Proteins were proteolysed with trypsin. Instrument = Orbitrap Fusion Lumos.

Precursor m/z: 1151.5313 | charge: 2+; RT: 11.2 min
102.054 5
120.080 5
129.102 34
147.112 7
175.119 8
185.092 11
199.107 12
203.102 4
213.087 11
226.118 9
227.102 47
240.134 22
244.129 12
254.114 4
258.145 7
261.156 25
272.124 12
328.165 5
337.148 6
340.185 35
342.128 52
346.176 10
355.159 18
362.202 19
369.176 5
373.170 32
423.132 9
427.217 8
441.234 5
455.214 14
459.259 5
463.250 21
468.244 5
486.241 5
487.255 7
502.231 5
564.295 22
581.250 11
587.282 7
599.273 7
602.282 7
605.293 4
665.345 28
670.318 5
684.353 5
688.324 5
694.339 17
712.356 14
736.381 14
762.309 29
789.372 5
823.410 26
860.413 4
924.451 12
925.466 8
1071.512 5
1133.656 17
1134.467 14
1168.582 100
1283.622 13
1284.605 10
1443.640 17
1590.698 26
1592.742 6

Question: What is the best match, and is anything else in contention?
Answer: EKDPEIFC[+57.0215]DPFTSATTTTNK, probability 0.99

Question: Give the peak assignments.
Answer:
1168.582 → y_11
342.128 → int DPE
227.102 → int PE
340.185 → int PEI
129.102 → y_1-H2O
373.170 → b_3
762.309 → int PEIFC[+57.0215]D
665.345 → y_6
823.410 → y_8
1590.698 → y_14
261.156 → y_2
240.134 → b_2-H2O
564.295 → y_5
463.250 → y_4
362.202 → y_3
355.159 → b_3-H2O
694.339 → b_6-H2O
1443.640 → y_13
736.381 → y_7
1134.467 → b_9
712.356 → b_6
455.214 → int DPEI
1283.622 → y_12
199.107 → int PE-CO
924.451 → y_9
244.129 → y_2-NH3
581.250 → b_5-H2O
185.092 → int DP-CO
213.087 → int DP
346.176 → int PFT
423.132 → int FC[+57.0215]D
258.145 → b_2
487.255 → int PEIF
147.112 → y_1
599.273 → b_5
328.165 → int PFT-H2O
684.353 → a_6
120.080 → immonium F
102.054 → a_1
1071.512 → y_10
605.293 → int PFTSAT
203.102 → int TT

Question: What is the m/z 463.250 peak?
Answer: m/z 463.250: y_4, the last 4 residues (TTNK), charge 1+.

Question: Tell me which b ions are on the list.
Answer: b2, b3, b5, b6 and b9.

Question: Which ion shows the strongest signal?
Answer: mz=1168.582; ion=y_11; description=the last 11 residues (PFTSATTTTNK), charge 1+